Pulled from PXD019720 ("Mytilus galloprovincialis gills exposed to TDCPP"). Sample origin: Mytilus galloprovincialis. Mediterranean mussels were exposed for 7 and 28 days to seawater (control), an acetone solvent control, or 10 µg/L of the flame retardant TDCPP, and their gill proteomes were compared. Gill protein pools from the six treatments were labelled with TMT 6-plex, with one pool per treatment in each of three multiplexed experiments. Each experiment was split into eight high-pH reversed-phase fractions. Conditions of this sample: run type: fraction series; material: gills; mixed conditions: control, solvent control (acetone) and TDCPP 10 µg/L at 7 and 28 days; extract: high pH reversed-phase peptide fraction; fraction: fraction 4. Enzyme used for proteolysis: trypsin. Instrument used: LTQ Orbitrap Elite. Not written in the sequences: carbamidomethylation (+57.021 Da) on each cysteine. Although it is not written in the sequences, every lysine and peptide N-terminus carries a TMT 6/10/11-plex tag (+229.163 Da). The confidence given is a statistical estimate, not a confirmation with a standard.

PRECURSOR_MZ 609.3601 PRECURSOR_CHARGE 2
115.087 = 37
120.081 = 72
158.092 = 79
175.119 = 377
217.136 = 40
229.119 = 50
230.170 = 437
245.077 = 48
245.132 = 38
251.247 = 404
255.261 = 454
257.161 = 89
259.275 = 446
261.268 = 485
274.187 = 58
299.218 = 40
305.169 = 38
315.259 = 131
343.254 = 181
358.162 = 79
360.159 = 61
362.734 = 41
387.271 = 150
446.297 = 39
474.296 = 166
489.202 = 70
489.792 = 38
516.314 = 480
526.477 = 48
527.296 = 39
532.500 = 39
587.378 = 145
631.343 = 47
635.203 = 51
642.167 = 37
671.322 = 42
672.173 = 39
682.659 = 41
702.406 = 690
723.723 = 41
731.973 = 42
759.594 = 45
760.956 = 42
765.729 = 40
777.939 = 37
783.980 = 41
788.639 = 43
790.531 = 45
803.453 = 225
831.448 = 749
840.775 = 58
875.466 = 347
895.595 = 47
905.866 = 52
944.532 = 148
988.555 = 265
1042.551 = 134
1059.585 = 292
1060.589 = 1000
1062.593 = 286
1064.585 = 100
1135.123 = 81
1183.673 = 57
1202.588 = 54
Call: LMIDEIVR (secure)
PTMs: only the fixed ones | Elemental formula: C51[13C]4H97N12[15N]O15S | Intensity explained: 47% | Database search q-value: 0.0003 | From protein: Meiosis-specific nuclear structural protein 1 (MGAL_10B002829, A0A8B6FQY4) | Protein's organism: Mytilus galloprovincialis | Neutral mass: 1216.706 Da
Annotated peaks:
b5	831.448
b4	702.406
y4	516.314
whole tag	230.170
y1	175.119
y7	875.466
a5	803.453
b1	343.254
b2	474.296
y3	387.271
b6	944.532
b3	587.378
a1	315.259
y2-17	257.161
IDE internal	358.162
y1-17	158.092
MIDE internal	489.202
MID internal	360.159
y2	274.187
y5	631.343
a2	446.297